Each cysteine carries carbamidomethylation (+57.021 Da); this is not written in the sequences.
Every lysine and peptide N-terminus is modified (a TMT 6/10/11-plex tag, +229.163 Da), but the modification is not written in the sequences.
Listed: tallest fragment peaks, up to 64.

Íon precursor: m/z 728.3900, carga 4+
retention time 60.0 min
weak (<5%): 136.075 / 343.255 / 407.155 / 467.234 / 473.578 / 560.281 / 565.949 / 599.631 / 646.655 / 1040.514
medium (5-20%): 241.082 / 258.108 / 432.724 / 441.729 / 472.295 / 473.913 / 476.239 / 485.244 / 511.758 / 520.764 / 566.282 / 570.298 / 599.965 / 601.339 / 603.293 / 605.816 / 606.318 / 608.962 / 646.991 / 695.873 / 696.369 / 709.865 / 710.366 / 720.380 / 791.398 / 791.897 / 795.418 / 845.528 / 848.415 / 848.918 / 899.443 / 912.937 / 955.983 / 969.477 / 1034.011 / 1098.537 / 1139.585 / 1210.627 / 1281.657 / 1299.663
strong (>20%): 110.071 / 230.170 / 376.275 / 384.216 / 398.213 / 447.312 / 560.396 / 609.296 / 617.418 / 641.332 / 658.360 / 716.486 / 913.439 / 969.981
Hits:
#1 LEEGHSSAVAAHYNELQEVGLAK - 99%
Modified residues: only the fixed ones; Explained intensity: 74%; Bonds covered: 22 of 22; Protein's organism: Mus musculus; Order taken from the database: none
Identified fragments: 110.071 = immonium H | 136.075 = immonium Y | 230.170 = whole tag | 258.108 = int(QE) | 343.255 = b1 | 376.275 = y1 | 398.213 = b5(2+) | 407.155 = int(YNE) | 432.724 = b6-H2O(2+) | 441.729 = b6(2+) | 447.312 = y2 | 472.295 = b2 | 473.578 = b12(3+) | 473.913 = b12(3+)+i | 476.239 = b7-H2O(2+) | 485.244 = b7(2+) | 511.758 = b8-H2O(2+) | 520.764 = b8(2+) | 560.396 = y3 | 565.949 = b14(3+) | 570.298 = b9(2+) | 601.339 = b3 | 605.816 = b10(2+) | 606.318 = b10(2+)+i | 608.962 = b15(3+) | 617.418 = y4 | 641.332 = b11(2+) | 646.655 = b16(3+) | 646.991 = b16(3+)+i | 658.360 = b4 | 709.865 = b12(2+) | 710.366 = b12(2+)+i | 716.486 = y5 | 791.398 = b13(2+) | 795.418 = b5 | 845.528 = y6 | 848.415 = b14(2+) | 912.937 = b15(2+) | 969.477 = b7 | 1040.514 = b8 | 1139.585 = b9 | 1210.627 = b10 | 1281.657 = b11

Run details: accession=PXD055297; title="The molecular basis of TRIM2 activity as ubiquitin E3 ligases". Species listed for the study: Homo sapiens and Mus musculus. Recorded for this sample: method: TMT isobaric labelling, high pH reversed-phase fractionation, nanoLC-MS/MS DDA; fraction: fraction 11. Proteolysis was carried out with trypsin. Fragmented by HCD.